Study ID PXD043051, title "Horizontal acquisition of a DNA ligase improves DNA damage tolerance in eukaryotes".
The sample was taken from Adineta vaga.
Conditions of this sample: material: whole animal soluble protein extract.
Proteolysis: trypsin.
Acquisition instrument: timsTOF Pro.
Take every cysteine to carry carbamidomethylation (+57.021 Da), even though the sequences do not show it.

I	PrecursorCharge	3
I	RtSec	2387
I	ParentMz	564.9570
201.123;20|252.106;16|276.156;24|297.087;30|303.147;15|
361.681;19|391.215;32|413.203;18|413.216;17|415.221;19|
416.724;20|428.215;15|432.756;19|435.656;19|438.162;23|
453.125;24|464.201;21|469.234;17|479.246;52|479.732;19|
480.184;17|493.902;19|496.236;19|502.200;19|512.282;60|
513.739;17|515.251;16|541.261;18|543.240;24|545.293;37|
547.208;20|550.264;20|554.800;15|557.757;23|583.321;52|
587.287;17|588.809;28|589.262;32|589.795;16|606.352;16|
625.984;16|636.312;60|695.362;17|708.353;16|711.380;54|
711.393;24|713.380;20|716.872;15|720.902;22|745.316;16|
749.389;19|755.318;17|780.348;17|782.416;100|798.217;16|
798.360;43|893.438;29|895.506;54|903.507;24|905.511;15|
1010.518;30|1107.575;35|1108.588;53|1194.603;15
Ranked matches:
1. IEQQSPDIAQAVHEK, low
2. LEQQSPDIAQAVHEK, low
I/L variants: identical fragment masses.
Precursor neutral mass: 1691.849 Da
Peak labels under the best match: y7 (782.416), y4 (512.282), y8 (895.506), y6 (711.380), y5 (583.321), b7 (798.360), y10-H2O^2 (545.293), y10 (1107.575), y9 (1010.518), b8-H2O (893.438), y11-H2O^2 (588.809), y2 (276.156), internal-SPDI (413.203), y3 (413.216), b7-H2O (780.348), y11 (1194.603), internal-DIAQ (428.215), y13-H2O^2 (716.872)